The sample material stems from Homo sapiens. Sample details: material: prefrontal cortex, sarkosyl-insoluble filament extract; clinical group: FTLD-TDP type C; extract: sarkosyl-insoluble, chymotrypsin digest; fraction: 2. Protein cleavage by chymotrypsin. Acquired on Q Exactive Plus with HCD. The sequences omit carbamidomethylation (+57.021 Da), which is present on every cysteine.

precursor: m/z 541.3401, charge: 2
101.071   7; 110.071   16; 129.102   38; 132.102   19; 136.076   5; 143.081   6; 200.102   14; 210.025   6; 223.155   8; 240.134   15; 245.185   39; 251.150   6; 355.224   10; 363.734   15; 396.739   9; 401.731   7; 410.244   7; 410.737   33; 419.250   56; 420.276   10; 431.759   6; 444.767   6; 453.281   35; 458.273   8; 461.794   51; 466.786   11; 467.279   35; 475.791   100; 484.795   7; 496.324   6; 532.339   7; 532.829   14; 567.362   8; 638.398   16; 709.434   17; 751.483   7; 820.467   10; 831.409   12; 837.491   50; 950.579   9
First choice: [Gln->pyro-Glu]-QKKKAAAQLL
How sure: secure, 99%
Close rivals: none close
PTMs: cyclisation to pyroglutamate on the N-terminus
Elemental formula: C49H88N14O13
Precursor mass error: +0.1 ppm
Backbone bonds with an ion: 7 of 9
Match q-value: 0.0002
Protein match: Septin-11 (SEPTIN11, Q9NVA2)
Position in protein: 396-405
Species: Homo sapiens
Precursor neutral mass: 1080.666 Da
Order not shown by the fragments: Q1-K2
Labelled peaks:
b9^2	475.791
b8^2	419.250
b8	837.491
y2	245.185
b9-17^2	467.279
b8-17^2	410.737
y1	132.102
b7	709.434
b6	638.398
b2	240.134
precursor-17^2	532.829
internal AQ	200.102
b9-18^2	466.786
b8-17	820.467
b7^2	355.224
b9	950.579
b5	567.362
b8-18^2	410.244
precursor-18^2	532.339
Imm-Q	101.071
b4	496.324
internal AA	143.081